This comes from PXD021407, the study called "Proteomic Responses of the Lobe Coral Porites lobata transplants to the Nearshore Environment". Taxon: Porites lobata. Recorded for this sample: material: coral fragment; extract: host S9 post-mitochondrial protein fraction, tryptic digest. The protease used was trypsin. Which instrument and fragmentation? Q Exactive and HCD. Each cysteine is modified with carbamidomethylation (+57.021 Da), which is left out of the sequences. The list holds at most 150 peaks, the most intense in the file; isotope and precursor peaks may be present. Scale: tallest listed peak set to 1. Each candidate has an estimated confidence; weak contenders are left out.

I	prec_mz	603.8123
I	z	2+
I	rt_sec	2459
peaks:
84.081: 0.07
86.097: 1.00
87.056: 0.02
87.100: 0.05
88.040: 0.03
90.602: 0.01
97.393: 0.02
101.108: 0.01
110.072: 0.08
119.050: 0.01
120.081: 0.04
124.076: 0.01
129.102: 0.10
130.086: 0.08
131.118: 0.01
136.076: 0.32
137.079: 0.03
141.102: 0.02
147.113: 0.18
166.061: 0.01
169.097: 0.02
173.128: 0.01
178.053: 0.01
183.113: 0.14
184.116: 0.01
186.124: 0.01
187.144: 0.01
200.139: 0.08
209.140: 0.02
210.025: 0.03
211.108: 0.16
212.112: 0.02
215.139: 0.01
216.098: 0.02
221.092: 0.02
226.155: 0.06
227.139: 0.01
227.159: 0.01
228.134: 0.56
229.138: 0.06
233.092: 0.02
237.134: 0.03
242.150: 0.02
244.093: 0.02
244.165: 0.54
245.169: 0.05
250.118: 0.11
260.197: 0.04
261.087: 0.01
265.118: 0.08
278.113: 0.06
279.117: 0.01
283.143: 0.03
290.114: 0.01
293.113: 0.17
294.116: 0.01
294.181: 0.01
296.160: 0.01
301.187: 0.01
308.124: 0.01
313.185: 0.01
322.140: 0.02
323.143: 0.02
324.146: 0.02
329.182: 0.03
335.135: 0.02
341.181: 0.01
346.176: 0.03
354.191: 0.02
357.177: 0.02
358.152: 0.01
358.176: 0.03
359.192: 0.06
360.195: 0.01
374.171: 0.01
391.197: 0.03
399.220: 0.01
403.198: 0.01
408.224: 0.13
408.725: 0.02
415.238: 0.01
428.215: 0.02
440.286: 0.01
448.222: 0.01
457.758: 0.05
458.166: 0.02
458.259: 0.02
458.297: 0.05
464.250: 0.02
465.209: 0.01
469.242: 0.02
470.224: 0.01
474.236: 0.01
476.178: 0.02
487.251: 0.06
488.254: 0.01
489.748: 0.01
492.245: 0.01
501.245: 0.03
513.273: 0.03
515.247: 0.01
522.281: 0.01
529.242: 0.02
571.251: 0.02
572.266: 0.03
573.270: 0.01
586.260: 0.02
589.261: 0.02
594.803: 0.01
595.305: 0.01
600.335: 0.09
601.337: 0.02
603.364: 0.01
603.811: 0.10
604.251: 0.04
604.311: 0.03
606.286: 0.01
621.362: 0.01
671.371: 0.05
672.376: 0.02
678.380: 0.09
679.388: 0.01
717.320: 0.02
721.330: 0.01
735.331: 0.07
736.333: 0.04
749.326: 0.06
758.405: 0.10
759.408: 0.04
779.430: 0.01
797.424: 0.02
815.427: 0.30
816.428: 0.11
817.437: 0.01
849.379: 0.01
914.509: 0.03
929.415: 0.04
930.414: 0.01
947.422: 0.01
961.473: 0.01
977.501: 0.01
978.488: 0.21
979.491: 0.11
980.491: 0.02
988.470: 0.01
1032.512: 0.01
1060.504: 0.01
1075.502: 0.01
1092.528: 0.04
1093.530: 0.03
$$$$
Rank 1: YEVHGYPTIK, confident, 98%
Modifications: none | Elemental formula: C57H83N13O16 | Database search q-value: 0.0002 | Species: Porites lobata | Observed mass: 1205.610 Da | Residues whose order the peaks leave open: P7-T8
What each peak is:
mz,ion
147.113,y1 +K
260.197,y2 +I
458.297,y4 +PT
621.362,y5 +Y
678.380,y6 +G
408.224,y7^2 +H
914.509,y8 +V
457.758,y8^2
522.281,y9^2 +E
293.113,b2 +YE
529.242,b4 +VH
586.260,b5 +G
749.326,b6 +Y
947.422,b8 +PT
1060.504,b9 +I
129.102,y1-H2O
130.086,y1-NH3
440.286,y4-H2O
797.424,y7-H2O
399.220,y7-H2O^2
513.273,y9-H2O^2
374.171,b3-H2O
929.415,b8-H2O
465.209,b8-H2O^2
265.118,a2
501.245,a4
721.330,a6
1032.512,a9
594.803,precursor-H2O^2
603.811,precursor^2
187.144,internal-TI-CO
209.140,internal-VH-CO
215.139,internal-TI
221.092,internal-GY
237.134,internal-VH
358.152,internal-HGY
84.081,imm K-NH3
86.097,imm L/I
101.108,imm K
110.072,imm H
136.076,imm Y
87.100,imm L/I isotope
137.079,imm Y isotope
294.116,b2 isotope
408.725,y7^2 isotope
458.259,y8^2 isotope
595.305,precursor-H2O^2 isotope
604.311,precursor^2 isotope
679.388,y6 isotope
930.414,b8-H2O isotope
Another precursor seems to contribute: INYGSALQDPK (2+), giving b2 228.134, y2 244.165, y3 359.192, b3 391.197, b4 448.222, y4 487.251, y5 600.335, b6 606.286, y6 671.371, y7 758.405, y8 815.427, y9 978.488, y10 1092.528